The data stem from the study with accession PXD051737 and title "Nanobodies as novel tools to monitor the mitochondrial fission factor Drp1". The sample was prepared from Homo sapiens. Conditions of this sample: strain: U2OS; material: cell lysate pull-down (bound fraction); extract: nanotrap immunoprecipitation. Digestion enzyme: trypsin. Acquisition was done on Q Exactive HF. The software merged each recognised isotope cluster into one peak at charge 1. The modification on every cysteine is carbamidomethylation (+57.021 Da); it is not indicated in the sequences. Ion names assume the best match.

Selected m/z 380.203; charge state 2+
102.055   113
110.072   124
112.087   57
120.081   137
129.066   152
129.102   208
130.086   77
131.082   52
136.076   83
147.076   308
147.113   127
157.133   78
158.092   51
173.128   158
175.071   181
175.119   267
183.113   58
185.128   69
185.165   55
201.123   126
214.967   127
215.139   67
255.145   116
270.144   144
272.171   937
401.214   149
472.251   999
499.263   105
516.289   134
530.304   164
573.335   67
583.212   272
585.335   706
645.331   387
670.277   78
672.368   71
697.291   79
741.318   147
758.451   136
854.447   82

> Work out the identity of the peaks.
{"y1": 175.119, "y2": 272.171, "y3": 401.214, "y4": 472.251, "y5": 585.335, "y6": 672.368, "b2": 175.071, "y1-NH3": 158.092, "y2-NH3": 255.145, "b3-H2O": 270.144, "a2": 147.076, "internal-LA-CO": 157.133, "internal-SL-CO": 173.128, "internal-SL-H2O": 183.113, "internal-LA": 185.128, "internal-SL": 201.123, "imm E": 102.055, "imm R-NH3": 112.087}

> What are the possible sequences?
SSLAEPR
Confidence: 0.99